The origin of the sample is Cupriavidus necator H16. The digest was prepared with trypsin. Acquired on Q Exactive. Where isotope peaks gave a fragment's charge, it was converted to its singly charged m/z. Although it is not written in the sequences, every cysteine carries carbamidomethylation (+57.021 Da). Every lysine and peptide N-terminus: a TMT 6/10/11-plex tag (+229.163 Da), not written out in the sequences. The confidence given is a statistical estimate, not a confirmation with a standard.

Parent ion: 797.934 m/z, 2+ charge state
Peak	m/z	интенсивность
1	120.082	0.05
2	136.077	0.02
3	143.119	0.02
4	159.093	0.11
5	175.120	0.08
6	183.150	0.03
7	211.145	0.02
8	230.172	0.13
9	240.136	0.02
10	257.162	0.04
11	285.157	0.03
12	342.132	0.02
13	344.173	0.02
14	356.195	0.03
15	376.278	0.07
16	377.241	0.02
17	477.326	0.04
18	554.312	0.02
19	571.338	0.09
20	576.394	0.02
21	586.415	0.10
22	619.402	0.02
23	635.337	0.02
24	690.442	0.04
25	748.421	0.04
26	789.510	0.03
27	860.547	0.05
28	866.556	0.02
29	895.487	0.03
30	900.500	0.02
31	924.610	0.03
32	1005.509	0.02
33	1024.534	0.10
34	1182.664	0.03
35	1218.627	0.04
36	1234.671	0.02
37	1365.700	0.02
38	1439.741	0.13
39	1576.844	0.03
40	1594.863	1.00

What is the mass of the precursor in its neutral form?
The calculation (m/z − 1.00728) × 2 returns 1593.853 Da.

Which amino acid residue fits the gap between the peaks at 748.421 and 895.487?
The step is 147.066; phenylalanine (F) has residue mass 147.068 and matches it.

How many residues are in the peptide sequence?
A total of 11 residues.

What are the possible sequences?
  FGNSIFEPLWR - 99%

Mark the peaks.
y1 at 175.12, y4 at 571.34, y10 at 1218.63, b1 at 377.24, b4 at 635.34, b5 at 748.42, b6 at 895.49, b7 at 1024.53, b9 at 1234.67, y2-NH3 at 344.17, y4-NH3 at 554.31, prec at 1594.86, imm(F) at 120.08, imm(W) at 159.09, tag ion at 230.17

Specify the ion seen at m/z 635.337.
m/z 635.337, ion b4, the first 4 residues (FGNS), charge 1+.

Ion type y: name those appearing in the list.
y1, y4 and y10.